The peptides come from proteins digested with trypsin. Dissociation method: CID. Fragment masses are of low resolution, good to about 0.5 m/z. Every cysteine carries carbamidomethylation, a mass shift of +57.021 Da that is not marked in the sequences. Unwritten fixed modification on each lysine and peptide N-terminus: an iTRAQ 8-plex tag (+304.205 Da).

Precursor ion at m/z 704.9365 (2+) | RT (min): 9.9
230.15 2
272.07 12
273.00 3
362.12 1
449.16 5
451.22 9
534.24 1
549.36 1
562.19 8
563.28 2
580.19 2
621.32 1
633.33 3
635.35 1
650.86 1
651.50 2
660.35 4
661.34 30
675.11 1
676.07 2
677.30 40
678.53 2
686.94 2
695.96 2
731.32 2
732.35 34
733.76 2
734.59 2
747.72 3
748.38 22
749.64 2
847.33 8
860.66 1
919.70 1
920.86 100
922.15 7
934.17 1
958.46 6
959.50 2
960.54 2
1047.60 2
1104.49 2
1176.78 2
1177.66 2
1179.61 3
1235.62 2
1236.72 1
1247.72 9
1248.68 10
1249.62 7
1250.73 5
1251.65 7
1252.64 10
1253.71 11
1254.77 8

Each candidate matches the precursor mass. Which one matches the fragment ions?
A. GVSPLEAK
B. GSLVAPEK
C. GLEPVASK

Best fit: B

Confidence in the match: 0.99
Interpreted peaks: 449.16: b2 | 451.22: y1 | 633.33: a4 | 660.35: y3-NH3 | 661.34: b4 | 677.30: y3 | 695.96: precursor-H2O²⁺ | 732.35: b5 | 748.38: y4 | 847.33: y5 | 958.46: b7 | 959.50: b7 M+1 | 960.54: y6 | 1047.60: y7